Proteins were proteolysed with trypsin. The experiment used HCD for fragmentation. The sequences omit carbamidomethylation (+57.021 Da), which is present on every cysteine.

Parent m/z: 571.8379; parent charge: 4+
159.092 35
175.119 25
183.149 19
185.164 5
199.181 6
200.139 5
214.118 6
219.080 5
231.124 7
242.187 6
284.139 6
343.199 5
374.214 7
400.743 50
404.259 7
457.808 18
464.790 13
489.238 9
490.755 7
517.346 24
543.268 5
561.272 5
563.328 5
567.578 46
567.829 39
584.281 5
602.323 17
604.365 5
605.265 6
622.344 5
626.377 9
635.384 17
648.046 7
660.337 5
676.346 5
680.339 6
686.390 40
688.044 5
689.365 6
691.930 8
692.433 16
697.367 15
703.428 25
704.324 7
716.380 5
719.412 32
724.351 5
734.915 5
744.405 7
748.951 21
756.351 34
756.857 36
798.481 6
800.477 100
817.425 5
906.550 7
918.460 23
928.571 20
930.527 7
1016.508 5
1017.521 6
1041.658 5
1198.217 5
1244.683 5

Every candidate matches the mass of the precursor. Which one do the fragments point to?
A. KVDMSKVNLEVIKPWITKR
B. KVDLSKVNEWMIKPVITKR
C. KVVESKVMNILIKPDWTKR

Chosen: A (KVDMSKVNLEVIKPWITKR). b and y ions with a match: 21 for A, 7 for B and 6 for C.

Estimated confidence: 0.99
Ions assigned: 175.119 [y1+] | 404.259 [y3+] | 517.346 [y4+] | 703.428 [y5+] | 800.477 [y6+] | 400.743 [y6++] | 928.571 [y7+] | 464.790 [y7++] | 1041.658 [y8+] | 635.384 [y10++] | 691.930 [y11++] | 748.951 [y12++] | 798.481 [y13++] | 604.365 [y15+++] | 648.046 [y16+++] | 686.390 [y17+++] | 719.412 [y18+++] | 343.199 [b3+] | 561.272 [b5+] | 689.365 [b6+] | 622.344 [b11++] | 626.377 [y10-H2O++] | 567.578 [p-NH3++++] | 214.118 [VN internal] | 219.080 [MS internal] | 242.187 [IK internal] | 284.139 [PW internal] | 159.092 [immonium W] | 567.829 [p-NH3++++ isotope]